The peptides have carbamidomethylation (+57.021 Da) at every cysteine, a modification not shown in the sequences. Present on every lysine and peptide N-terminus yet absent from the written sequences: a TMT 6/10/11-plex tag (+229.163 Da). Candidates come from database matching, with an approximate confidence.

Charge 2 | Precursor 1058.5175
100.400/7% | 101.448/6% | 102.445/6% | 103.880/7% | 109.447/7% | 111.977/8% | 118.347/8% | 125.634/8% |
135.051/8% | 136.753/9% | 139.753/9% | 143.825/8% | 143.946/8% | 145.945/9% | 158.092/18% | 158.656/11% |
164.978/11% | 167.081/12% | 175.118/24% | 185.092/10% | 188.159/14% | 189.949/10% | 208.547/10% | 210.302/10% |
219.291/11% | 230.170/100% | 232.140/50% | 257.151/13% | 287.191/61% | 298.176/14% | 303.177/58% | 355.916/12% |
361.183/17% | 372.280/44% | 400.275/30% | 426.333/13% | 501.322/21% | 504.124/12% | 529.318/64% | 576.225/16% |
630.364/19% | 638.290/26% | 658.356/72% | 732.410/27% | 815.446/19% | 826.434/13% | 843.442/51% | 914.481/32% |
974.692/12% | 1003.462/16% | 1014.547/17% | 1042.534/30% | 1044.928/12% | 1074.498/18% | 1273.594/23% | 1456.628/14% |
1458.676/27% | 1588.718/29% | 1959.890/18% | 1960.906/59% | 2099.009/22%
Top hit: GLEEGQAQAGQCPSLEGR [99%]
Mods: only the fixed ones | Precursor mass error: -0.6 ppm | Backbone bonds with an ion: 12 of 17 | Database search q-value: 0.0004 | Species: Mus musculus | Order taken from the database: G5-Q6, G10-C12, P13-L15
Fragment assignments: 158.092 y1-NH3 | 167.081 internal-PS-H2O | 175.118 y1 | 185.092 internal-PS | 230.170 whole tag | 232.140 y2 | 287.191 b1 | 298.176 internal-PSL | 361.183 y3 | 372.280 a2 | 400.275 b2 | 501.322 a3 | 529.318 b3 | 630.364 a4 | 658.356 b4 | 815.446 a6 | 843.442 b6 | 914.481 b7 | 1003.462 y9 | 1042.534 b8 | 1074.498 y10 | 1273.594 y12 | 1458.676 b12

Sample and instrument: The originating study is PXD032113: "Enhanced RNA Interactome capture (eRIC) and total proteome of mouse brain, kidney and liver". Taxonomy: Mus musculus. Experimental condition: strain: C57BL/6J; genotype: wild type. enzyme=trypsin. The peptides were measured on Orbitrap Fusion Lumos.